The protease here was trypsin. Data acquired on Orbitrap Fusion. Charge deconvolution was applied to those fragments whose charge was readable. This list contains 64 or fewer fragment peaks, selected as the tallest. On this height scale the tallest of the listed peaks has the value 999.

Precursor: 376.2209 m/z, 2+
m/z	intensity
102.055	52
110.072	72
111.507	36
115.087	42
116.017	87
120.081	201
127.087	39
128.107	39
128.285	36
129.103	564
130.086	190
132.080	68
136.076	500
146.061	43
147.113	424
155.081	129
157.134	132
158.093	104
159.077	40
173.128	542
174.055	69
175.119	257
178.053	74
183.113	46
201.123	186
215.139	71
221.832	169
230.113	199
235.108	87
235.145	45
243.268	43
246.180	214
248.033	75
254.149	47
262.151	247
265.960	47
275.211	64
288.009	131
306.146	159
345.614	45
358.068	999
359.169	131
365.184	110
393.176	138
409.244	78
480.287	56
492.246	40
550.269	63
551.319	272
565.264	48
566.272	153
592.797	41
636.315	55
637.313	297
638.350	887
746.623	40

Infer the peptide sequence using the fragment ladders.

The uncharged mass of the precursor at m/z 376.2209 (2+) is 750.427 Da.

Series: y; read from: C-terminus; start: water plus a proton (19.018):
y1 147.113: +128.095 = K
y2 246.180: +99.067 = V
y3 409.244: +163.064 = Y
y5 551.319: +142.075 = tentatively A + A
y6 638.350: +87.031 = S
Gap from the last y ion to MH+: 113.08 = L/I

Partial sequence: LS[gap 142.075]YVK. Mass does not tell L from I, so L stands for either.

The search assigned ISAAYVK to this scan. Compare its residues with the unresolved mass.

142.075: AA, 142.074 by calculation
Peptide mass: 750.428 Da (calculated).

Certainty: confident
Annotated peaks: y1 = 147.11; y2 = 246.18; y3 = 409.24; y5 = 551.32; y6 = 638.35; b2 = 201.12; y1-H2O = 129.10; y1-NH3 = 130.09; b2-H2O = 183.11; b3-H2O = 254.15; a2 = 173.13; int SAA = 230.11; int AAY = 306.15; int SAAY = 393.18; imm(Y) = 136.08